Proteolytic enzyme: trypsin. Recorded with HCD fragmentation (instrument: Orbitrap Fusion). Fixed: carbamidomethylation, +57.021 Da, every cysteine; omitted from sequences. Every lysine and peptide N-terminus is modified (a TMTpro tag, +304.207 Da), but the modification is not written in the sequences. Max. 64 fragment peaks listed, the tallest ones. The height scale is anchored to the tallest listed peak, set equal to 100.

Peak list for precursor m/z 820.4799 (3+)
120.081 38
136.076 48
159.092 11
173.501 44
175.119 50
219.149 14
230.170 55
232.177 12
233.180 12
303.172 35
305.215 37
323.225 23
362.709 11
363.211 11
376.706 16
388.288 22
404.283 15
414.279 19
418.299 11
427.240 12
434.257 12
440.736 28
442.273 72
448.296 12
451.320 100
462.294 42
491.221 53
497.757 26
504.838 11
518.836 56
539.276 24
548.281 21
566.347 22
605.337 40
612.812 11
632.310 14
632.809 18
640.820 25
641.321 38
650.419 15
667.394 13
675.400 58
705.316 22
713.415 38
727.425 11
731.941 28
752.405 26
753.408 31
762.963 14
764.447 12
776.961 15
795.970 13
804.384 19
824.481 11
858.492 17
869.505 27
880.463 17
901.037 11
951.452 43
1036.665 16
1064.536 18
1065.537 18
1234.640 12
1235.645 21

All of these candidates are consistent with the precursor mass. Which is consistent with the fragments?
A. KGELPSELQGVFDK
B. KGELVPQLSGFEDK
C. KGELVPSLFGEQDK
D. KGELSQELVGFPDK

Final answer: A, KGELPSELQGVFDK.

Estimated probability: 0.99
Fragment assignments: y1 451.320, b7 2+ 675.400, b4 2+ 518.836, b3 2+ 462.294, F immonium 120.081, y3 713.415, intact tag 305.215, b8 2+ 731.941, y5 869.505, y2 566.347, b4 1036.665, b9 2+ 795.970, b10 2+ 824.481